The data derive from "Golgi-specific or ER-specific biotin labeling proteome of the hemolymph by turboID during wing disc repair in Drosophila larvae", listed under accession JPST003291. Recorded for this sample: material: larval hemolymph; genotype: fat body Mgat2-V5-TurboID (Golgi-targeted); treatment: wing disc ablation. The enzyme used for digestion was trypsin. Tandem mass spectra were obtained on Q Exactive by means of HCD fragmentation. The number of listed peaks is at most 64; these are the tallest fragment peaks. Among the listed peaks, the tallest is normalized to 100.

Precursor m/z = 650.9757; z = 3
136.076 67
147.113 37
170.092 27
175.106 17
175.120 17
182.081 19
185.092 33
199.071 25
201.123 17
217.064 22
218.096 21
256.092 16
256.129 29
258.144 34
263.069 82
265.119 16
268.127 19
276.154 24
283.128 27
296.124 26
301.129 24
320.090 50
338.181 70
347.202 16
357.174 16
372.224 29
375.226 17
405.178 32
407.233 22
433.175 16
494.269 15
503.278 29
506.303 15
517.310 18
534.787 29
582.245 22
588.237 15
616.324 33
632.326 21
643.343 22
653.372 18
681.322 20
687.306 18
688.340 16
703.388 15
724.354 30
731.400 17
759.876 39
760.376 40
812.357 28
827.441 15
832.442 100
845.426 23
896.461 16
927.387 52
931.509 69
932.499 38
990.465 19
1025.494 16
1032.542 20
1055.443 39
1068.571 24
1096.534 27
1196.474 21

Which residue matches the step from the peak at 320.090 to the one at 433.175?
A gap of 113.085 fits leucine or isoleucine (L/I), residue mass 113.084.

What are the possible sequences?
  M[+15.9949]DGIATDYHVTVEQVEK	99%

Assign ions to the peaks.
immonium Y (136.076) | y1 (147.113) | b2-CH4SO (199.071) | b3-CH4SO (256.092) | y2-H2O (258.144) | b2 (263.069) | y2 (276.154) | b3 (320.090) | internal-VEQ (357.174) | y3 (375.226) | a4 (405.178) | b4 (433.175) | y4 (503.278) | y9^2+ (534.787) | y10^2+ (616.324) | y5 (632.326) | y12^2+ (724.354) | y6 (731.400) | y13^2+ (759.876) | y13^2+ isotope (760.376) | y7 (832.442) | y8 (931.509) | y9 (1068.571)
Likely co-fragmented peptide: NMQDMVEDYR/2 at m/z 650.77, with y1 (175.120) | y2 (338.181) | y5 (681.322) | y6 (812.357) | y7 (927.387) | y8 (1055.443)